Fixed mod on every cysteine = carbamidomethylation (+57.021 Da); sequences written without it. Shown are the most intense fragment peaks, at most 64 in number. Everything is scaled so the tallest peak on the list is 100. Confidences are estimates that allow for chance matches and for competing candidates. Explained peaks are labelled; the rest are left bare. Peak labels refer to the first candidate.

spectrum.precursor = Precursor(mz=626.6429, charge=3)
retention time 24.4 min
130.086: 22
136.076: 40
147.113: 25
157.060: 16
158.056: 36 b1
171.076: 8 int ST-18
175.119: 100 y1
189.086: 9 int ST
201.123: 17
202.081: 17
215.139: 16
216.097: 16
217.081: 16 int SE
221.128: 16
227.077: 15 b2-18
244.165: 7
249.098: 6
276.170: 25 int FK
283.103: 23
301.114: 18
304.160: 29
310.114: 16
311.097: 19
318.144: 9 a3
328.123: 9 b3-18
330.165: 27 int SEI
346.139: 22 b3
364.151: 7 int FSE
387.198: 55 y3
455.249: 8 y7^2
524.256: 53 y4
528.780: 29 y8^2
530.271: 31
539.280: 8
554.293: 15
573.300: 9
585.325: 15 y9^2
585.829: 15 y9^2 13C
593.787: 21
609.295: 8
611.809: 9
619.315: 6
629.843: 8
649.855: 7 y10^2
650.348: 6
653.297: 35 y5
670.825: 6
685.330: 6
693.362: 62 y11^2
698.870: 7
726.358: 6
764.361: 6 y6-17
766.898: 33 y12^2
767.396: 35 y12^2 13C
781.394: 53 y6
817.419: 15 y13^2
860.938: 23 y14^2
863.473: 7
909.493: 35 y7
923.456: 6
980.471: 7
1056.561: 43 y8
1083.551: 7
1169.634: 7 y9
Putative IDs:
1. (carb)-NSTFSEIFKKEHPDR (prob. 99%)
PTMs: carbamylation on the N-terminus | Molecular formula: C82H124N24O27 | Theoretical neutral mass: 1876.9068 Da | Mass error: +0.1 ppm | Share of listed intensity explained: 63% | Protein: Transketolase (TKT, P29401) | Protein positions: 344-358 | Organism: Homo sapiens | Measured neutral mass: 1876.907 Da

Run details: The sample was sourced from Homo sapiens. Conditions of this sample: material: lung tissue; clinical group: lung squamous cell carcinoma tumor; method: label-free LC-MS/MS, Q Exactive, basic reversed-phase fractionation; fraction: bRPLC fraction 07. Digestion enzyme: trypsin. Precursors were fragmented using HCD.